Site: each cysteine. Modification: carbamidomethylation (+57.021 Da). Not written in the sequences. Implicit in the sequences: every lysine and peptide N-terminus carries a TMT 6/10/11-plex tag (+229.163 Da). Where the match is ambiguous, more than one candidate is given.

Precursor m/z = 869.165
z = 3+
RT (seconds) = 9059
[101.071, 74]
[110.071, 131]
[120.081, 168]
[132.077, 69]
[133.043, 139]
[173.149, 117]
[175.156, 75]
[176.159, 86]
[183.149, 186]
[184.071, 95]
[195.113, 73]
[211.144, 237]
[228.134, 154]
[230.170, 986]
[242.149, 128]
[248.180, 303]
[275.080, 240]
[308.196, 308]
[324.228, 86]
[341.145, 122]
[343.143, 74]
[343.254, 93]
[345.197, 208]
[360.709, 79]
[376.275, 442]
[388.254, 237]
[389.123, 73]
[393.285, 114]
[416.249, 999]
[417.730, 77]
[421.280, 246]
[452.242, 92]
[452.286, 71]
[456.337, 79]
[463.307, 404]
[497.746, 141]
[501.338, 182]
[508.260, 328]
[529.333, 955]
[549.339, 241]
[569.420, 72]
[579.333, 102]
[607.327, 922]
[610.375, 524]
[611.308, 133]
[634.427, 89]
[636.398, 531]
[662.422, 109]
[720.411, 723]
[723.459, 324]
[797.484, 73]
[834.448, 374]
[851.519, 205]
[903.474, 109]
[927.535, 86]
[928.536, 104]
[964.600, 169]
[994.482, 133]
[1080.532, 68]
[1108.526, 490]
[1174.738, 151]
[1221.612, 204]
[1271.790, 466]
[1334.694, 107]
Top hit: DYVLNCNILPPLLQLFSK, probability 99%
Elemental formula: C116[13C]8H199N25[15N]2O31S | Share of listed intensity explained: 68% | Order not fixed by the main ion series: P11-L12
Peak labels: 101.071 (immonium Q) | 120.081 (immonium F) | 133.043 (immonium C(cam)) | 183.149 (internal LP-CO) | 195.113 (internal PP) | 211.144 (internal LP) | 228.134 (internal LN) | 230.170 (whole tag) | 242.149 (internal LQ) | 275.080 (internal NC) | 308.196 (internal LPP) | 324.228 (internal ILP) | 345.197 (b1) | 376.275 (y1) | 389.123 (internal NCN) | 421.280 (internal ILPP) | 452.286 (internal PLLQ) | 463.307 (y2) | 508.260 (b2) | 549.339 (internal PPLLQ) | 579.333 (a3) | 607.327 (b3) | 610.375 (y3) | 636.398 (y9^2) | 662.422 (internal PPLLQL) | 720.411 (b4) | 723.459 (y4) | 834.448 (b5) | 851.519 (y5) | 964.600 (y6) | 994.482 (b6) | 1080.532 (a7) | 1108.526 (b7) | 1174.738 (y8) | 1221.612 (b8) | 1271.790 (y9) | 1334.694 (b9)

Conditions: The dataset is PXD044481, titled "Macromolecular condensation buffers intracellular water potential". This sample is of Mus musculus origin. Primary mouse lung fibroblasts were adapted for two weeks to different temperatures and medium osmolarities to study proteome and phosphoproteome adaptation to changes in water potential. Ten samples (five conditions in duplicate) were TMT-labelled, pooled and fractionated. Experimental condition: material: primary lung fibroblasts; tmt channels: control, hypoosmotic, hyperosmotic, low temperature, high temperature (duplicates) mixed in one run. Peptides were generated by digestion with trypsin. Instrument used: Q Exactive. Fragmentation used: HCD.